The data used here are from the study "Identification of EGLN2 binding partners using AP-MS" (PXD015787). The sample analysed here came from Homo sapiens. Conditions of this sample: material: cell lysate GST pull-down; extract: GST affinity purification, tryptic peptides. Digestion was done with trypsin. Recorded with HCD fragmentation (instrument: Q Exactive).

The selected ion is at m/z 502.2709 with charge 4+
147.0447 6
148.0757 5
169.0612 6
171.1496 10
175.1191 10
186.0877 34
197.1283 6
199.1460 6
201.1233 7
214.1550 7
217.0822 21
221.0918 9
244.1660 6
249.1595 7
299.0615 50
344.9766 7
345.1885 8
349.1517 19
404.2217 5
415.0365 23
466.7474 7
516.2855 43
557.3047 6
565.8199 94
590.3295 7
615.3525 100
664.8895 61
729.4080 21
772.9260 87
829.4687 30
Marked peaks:
- y1, 175.1191
- y3, 404.2217
- y5 2+, 345.1885
- y7 2+, 466.7474
- y8 2+, 516.2855
- y9 2+, 565.8199
- y10 2+, 615.3525
- y11 2+, 664.8895
- y12 2+, 729.4080
- y13 2+, 772.9260
- y14 2+, 829.4687
- b2, 221.0918
- b3, 349.1517
- y9-NH3 2+, 557.3047
- internal VV-CO, 171.1496
- internal GQ, 186.0877
- internal VV, 199.1460
- internal IS, 201.1233
- internal SE, 217.0822
Assignment: YGQISEVVVVKDRETQR (prob. 99%)
Theoretical neutral mass: 2005.0593 Da | Precursor mass error: -2.4 ppm | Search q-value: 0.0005 | Neutral mass: 2005.054 Da